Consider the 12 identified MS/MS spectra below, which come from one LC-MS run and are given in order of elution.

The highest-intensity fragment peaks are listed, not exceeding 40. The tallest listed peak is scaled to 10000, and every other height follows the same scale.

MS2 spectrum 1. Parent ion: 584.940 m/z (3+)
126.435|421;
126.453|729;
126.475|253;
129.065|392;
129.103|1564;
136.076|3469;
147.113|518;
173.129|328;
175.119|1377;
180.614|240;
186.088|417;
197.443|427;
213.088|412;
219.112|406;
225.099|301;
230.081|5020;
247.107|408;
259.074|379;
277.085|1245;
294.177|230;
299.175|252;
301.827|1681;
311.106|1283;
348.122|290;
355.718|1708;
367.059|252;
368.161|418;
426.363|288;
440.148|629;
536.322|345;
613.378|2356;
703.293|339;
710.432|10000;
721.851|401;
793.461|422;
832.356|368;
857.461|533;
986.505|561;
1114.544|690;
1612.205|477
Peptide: YM(ox)EAQGAEM(ox)PPNVKR
Match probability: 99%
Modifications: oxidation on M2 and oxidation on M9; Explained intensity: 62%; Bonds covered: 7 of 14; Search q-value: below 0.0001
Annotation: {"129.065": "int GA", "136.076": "immonium Y", "175.119": "y1", "186.088": "int QG", "247.107": "b2-CH4SO", "259.074": "int M(ox)E-H2O", "277.085": "int M(ox)E", "311.106": "b2", "348.122": "int M(ox)EA", "355.718": "y6^2", "440.148": "b3", "613.378": "y5", "710.432": "y6", "721.851": "y13^2", "793.461": "y7-CH4SO", "857.461": "y7", "986.505": "y8"}

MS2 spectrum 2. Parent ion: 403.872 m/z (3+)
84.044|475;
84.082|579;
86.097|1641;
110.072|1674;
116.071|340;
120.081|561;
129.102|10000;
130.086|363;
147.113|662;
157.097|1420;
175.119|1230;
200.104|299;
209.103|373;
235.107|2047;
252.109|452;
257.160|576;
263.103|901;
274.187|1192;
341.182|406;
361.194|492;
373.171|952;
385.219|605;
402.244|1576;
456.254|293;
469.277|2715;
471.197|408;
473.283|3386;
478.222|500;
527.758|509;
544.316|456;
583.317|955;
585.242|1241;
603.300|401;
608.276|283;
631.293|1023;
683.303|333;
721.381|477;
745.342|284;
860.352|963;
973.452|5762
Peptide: GVDFAHNPPQK
Match probability: 90%
Modifications: none; Explained intensity: 42%; Bonds covered: 4 of 10; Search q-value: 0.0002
Annotation: {"84.044": "immonium Q-NH3", "84.082": "immonium K-NH3", "110.072": "immonium H", "120.081": "immonium F", "129.102": "a2", "130.086": "y1-NH3", "147.113": "y1", "157.097": "b2", "257.160": "y2-H2O", "469.277": "y4", "471.197": "int DFAH", "583.317": "y5"}
Probably mixed in: IDHAGHINDPAAQVR (4+), giving y1 175.119, y2 274.187, y3 402.244, y4 473.283, y5 544.316, b6 631.293, b9 973.452

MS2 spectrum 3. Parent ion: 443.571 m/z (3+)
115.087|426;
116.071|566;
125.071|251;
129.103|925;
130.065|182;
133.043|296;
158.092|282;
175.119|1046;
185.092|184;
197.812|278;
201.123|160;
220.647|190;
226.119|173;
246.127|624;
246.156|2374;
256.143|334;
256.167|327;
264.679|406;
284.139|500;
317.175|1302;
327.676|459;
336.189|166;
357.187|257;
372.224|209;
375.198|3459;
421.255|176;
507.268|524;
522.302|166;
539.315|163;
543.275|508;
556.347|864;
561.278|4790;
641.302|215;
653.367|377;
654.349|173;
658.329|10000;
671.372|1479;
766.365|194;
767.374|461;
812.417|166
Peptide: KKDLADPWEAR
Match probability: 99%
Modifications: none; Explained intensity: 79%; Bonds covered: 8 of 10; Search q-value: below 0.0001
Annotation: {"129.103": "b2^2", "158.092": "y1-NH3", "175.119": "y1", "246.156": "y2", "256.143": "int PW-CO", "284.139": "int PW", "327.676": "b6-NH3^2", "336.189": "b6^2", "357.187": "y3-H2O", "372.224": "b3", "375.198": "y3", "539.315": "b5-NH3", "556.347": "b5", "561.278": "y4", "641.302": "y5-NH3", "653.367": "b6-H2O", "654.349": "b6-NH3", "658.329": "y5", "671.372": "b6"}

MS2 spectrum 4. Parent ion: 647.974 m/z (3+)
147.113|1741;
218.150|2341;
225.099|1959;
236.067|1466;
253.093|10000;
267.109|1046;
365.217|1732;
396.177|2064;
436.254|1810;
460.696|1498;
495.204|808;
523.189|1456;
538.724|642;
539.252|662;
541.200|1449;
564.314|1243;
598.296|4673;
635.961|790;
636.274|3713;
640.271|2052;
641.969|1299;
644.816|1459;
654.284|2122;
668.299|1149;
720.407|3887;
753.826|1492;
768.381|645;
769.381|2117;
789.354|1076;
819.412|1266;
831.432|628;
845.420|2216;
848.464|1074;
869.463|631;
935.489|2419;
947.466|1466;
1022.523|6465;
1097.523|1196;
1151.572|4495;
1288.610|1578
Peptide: DHSNSIHESSQGVQAFAK
Match probability: 99%
Modifications: none; Explained intensity: 80%; Bonds covered: 14 of 17; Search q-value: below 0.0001
Annotation: {"147.113": "y1", "218.150": "y2", "225.099": "a2", "253.093": "b2", "267.109": "int HE", "365.217": "y3", "396.177": "b7^2", "436.254": "y4", "460.696": "b8^2", "495.204": "b9-H2O^2", "523.189": "b5-H2O", "538.724": "b10-H2O^2", "541.200": "b5", "564.314": "y5", "636.274": "b6-H2O", "640.271": "b12^2", "641.969": "p-H2O^3", "644.816": "y12^2", "654.284": "b6", "720.407": "y7", "753.826": "b14^2", "789.354": "b15^2", "831.432": "y8-NH3", "845.420": "y16^2", "848.464": "y8", "935.489": "y9", "1022.523": "y10", "1151.572": "y11", "1288.610": "y12"}

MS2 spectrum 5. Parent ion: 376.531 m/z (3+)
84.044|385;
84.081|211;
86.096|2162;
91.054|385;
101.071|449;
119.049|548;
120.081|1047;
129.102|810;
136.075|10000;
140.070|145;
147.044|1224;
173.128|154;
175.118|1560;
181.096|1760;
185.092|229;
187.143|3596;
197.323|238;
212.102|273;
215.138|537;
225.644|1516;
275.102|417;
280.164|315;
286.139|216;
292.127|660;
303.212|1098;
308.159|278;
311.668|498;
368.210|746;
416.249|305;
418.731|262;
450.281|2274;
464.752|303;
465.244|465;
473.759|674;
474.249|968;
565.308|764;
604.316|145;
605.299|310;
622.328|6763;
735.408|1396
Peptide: YQTLGDFKR
Match probability: 99%
Modifications: none; Explained intensity: 84%; Bonds covered: 7 of 8; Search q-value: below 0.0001
Annotation: {"84.044": "immonium Q-NH3", "84.081": "immonium K-NH3", "86.096": "immonium L/I", "101.071": "immonium Q", "120.081": "immonium F", "136.075": "immonium Y", "175.118": "y1", "187.143": "int TL-CO", "215.138": "int TL", "225.644": "y3^2", "275.102": "b2-NH3", "286.139": "int LGD", "292.127": "b2", "303.212": "y2", "311.668": "y5^2", "368.210": "y6^2", "418.731": "y7^2", "450.281": "y3", "473.759": "y8-H2O^2", "474.249": "y8-NH3^2", "565.308": "y4", "604.316": "y5-H2O", "605.299": "y5-NH3", "622.328": "y5", "735.408": "y6"}

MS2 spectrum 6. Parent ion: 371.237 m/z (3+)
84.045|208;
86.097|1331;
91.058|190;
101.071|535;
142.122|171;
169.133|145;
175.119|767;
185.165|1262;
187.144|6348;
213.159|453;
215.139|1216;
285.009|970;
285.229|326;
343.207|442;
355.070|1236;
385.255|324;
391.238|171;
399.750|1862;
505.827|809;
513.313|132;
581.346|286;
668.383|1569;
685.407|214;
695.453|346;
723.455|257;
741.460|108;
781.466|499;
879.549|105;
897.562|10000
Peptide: TLVLSGRPLR
Match probability: 99%
Modifications: none; Explained intensity: 86%; Bonds covered: 6 of 9; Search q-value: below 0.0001
Annotation: {"86.097": "immonium L/I", "175.119": "y1", "185.165": "int LV-CO", "187.144": "a2", "213.159": "int LV", "215.139": "b2", "343.207": "y6^2", "385.255": "y3", "391.238": "y7-NH3^2", "399.750": "y7^2", "505.827": "y9^2", "581.346": "y5-NH3", "668.383": "y6-NH3", "685.407": "y6", "781.466": "y7-NH3", "879.549": "y8-H2O", "897.562": "y8"}

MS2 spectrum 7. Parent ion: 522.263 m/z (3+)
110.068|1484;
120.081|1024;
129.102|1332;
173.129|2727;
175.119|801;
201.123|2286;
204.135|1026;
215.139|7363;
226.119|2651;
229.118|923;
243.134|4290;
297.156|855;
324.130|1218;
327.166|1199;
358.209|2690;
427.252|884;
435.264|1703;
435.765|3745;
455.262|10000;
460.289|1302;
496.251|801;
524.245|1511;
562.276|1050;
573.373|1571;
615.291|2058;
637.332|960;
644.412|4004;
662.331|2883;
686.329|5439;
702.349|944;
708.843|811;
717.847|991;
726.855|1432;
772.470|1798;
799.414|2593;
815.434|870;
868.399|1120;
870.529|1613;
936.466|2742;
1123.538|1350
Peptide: IETVADHIAC(cam)PPGGK
Match probability: 99%
Modifications: carbamidomethylation on C10; Explained intensity: 53%; Bonds covered: 8 of 14; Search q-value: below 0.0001
Annotation: {"129.102": "y1-H2O", "173.129": "int TV-CO", "201.123": "int TV", "204.135": "y2", "215.139": "a2", "243.134": "b2", "324.130": "int ADH", "358.209": "y4", "455.262": "y5", "615.291": "y6", "686.329": "y7", "799.414": "y8", "936.466": "y9"}

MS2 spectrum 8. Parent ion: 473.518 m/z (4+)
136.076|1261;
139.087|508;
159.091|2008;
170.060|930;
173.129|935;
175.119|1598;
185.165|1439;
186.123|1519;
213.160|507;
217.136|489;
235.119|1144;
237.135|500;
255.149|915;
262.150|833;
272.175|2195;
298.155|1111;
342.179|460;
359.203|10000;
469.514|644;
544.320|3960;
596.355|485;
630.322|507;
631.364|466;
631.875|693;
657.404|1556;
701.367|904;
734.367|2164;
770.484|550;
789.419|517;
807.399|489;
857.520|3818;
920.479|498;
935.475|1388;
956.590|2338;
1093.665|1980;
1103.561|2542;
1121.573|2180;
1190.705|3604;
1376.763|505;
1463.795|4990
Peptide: KWISDAPHVSILGKPSR
Match probability: 99%
Modifications: none; Explained intensity: 74%; Bonds covered: 12 of 16; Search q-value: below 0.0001
Annotation: {"159.091": "immonium W", "175.119": "y1", "186.123": "int GK", "235.119": "int PH", "237.135": "int HV", "262.150": "y2", "298.155": "b2-NH3", "342.179": "y3-NH3", "359.203": "y3", "544.320": "y5", "630.322": "b5", "657.404": "y6", "701.367": "b6", "770.484": "y7", "857.520": "y8", "935.475": "b8", "956.590": "y9", "1103.561": "b10-H2O", "1121.573": "b10", "1190.705": "y11", "1376.763": "y13", "1463.795": "y14"}

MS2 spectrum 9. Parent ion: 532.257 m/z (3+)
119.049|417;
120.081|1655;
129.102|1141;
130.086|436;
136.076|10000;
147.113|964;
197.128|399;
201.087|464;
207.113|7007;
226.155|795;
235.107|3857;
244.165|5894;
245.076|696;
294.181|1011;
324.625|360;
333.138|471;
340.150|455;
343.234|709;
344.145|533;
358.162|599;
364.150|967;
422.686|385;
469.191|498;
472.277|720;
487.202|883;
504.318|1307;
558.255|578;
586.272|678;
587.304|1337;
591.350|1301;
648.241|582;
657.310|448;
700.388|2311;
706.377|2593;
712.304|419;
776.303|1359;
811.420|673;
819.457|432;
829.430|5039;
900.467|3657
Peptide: FM(ox)HTDQIDSPLFK
Match probability: 99%
Modifications: oxidation on M2; Explained intensity: 21%; Bonds covered: 7 of 12; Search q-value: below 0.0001
Annotation: {"120.081": "immonium F", "129.102": "y1-H2O", "130.086": "y1-NH3", "147.113": "y1", "294.181": "y2", "324.625": "b5^2", "504.318": "y4", "591.350": "y5", "648.241": "b5", "706.377": "y6", "712.304": "b6-CH4SO", "776.303": "b6", "819.457": "y7"}

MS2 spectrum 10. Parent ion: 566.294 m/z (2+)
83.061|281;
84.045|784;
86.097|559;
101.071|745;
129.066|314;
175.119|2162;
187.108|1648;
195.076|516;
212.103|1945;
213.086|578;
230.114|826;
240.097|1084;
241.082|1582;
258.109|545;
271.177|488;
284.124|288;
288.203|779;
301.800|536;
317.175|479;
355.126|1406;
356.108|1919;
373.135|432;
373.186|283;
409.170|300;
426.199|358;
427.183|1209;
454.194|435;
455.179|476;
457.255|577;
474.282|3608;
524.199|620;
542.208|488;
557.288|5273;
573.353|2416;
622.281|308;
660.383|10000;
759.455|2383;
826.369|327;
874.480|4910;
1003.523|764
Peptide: QEDVSVWLR
Match probability: 99%
Modifications: none; Explained intensity: 86%; Bonds covered: 8 of 8; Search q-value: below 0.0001
Annotation: {"84.045": "immonium E-H2O", "86.097": "immonium L/I", "101.071": "a1", "175.119": "y1", "187.108": "int VS", "230.114": "a2", "240.097": "b2-H2O", "241.082": "b2-NH3", "258.109": "b2", "271.177": "y2-NH3", "288.203": "y2", "355.126": "b3-H2O", "356.108": "b3-NH3", "373.135": "b3", "373.186": "int SVW", "454.194": "b4-H2O", "455.179": "b4-NH3", "457.255": "y3-NH3", "474.282": "y3", "542.208": "b5-NH3", "557.288": "p-H2O^2", "573.353": "y4", "660.383": "y5", "759.455": "y6", "826.369": "b7-H2O", "874.480": "y7", "1003.523": "y8"}

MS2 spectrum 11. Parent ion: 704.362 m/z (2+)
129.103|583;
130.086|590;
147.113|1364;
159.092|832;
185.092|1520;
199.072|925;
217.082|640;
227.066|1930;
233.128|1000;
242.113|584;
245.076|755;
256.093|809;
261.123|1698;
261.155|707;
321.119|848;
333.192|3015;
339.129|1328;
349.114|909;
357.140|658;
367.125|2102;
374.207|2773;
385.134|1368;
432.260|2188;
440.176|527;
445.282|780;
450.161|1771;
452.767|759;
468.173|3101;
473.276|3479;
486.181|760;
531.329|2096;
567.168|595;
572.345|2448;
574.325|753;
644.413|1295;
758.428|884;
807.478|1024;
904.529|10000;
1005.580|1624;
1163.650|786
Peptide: EDGTTPYIVVWK
Match probability: 99%
Modifications: none; Explained intensity: 71%; Bonds covered: 9 of 11; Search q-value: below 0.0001
Annotation: {"129.103": "y1-H2O", "130.086": "y1-NH3", "147.113": "y1", "159.092": "immonium W", "217.082": "a2", "227.066": "b2-H2O", "233.128": "int PY-CO", "245.076": "b2", "261.123": "int PY", "333.192": "y2", "374.207": "int PYI", "385.134": "b4-H2O", "432.260": "y3", "452.767": "y7^2", "473.276": "int PYIV", "486.181": "b5-H2O", "531.329": "y4", "572.345": "int PYIVV", "644.413": "y5", "758.428": "int PYIVVW", "807.478": "y6", "904.529": "y7", "1005.580": "y8", "1163.650": "y10"}

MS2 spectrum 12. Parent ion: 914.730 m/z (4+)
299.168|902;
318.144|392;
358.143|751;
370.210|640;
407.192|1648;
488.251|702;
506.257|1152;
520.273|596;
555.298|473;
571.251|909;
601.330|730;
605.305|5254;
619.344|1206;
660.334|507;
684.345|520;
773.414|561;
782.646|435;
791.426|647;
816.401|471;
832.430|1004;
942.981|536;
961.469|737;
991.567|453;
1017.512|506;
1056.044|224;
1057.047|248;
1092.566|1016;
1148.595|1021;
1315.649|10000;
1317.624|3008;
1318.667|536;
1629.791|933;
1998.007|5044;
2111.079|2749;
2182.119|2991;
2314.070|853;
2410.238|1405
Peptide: IATYAVATPEMVNLAINAALNAKPAWENLPFADR
Match probability: 90%
Modifications: none; Explained intensity: 70%; Bonds covered: 11 of 33; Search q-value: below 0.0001
Annotation: {"299.168": "int NLA", "358.143": "int PEM", "407.192": "int ATYA", "520.273": "b5", "571.251": "int PEMVN", "601.330": "b6-H2O", "605.305": "y5", "619.344": "b6", "773.414": "b8-H2O", "791.426": "b8", "832.430": "y7", "961.469": "y8", "1017.512": "b10", "1056.044": "y19^2", "1315.649": "y11", "1998.007": "y18", "2111.079": "y19", "2182.119": "y20"}

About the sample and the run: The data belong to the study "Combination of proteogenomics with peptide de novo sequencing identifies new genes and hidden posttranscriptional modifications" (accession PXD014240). Sample: Sordaria macrospora. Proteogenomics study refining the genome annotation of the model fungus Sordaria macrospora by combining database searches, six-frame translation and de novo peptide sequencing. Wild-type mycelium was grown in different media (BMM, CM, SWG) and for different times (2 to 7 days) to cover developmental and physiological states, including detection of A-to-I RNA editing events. Protein digestion was performed with trypsin.